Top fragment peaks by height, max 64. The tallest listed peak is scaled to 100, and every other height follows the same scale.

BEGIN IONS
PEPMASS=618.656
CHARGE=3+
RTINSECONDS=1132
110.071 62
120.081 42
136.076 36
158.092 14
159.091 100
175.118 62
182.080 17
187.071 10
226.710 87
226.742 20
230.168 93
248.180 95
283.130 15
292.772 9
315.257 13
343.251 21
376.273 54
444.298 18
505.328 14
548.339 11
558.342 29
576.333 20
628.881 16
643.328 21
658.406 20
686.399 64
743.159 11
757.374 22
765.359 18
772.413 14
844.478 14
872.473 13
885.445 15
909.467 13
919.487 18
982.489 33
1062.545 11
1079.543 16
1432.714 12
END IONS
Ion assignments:
y1 +R: 175.118
y5: 643.328
y6 +N: 757.374
y7 +Q: 885.445
y8 +P: 982.489
b1 +[TMT6plex]-L: 343.251
b2 +T: 444.298
b3 +N: 558.342
b4 +Q: 686.399
b5 +W: 872.473
y1-NH3: 158.092
a1: 315.257
a4: 658.406
a5: 844.478
immonium H: 110.071
immonium F: 120.081
immonium W: 159.091
cleaved tag: 230.168
Interpretation: [TMT6plex]-LTNQWPQNPSHFR
How sure: 0.99
Mods: a TMT 6/10/11-plex tag on the N-terminus
Theoretical neutral mass: 1852.9536 Da
Share of listed intensity explained: 56%
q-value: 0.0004
Observed mass: 1852.946 Da
Order not shown by the fragments: P9-F12

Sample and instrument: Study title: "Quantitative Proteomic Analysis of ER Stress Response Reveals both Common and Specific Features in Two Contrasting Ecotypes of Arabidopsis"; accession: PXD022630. Species of origin: Arabidopsis thaliana. The study compares the proteome response to endoplasmic reticulum stress, induced by tunicamycin, in seedlings of two Arabidopsis ecotypes (Col and Ler) differing in stress sensitivity, with a bzip28 bzip60 double mutant in the Col background as a further control. Untreated and treated seedlings were analysed in three biological replicates using TMT isobaric labelling, so each run holds a mix of conditions. Sample details: material: whole seedlings. Proteins were subjected to digestion with trypsin. The instrument was Q Exactive, and the fragmentation method was HCD.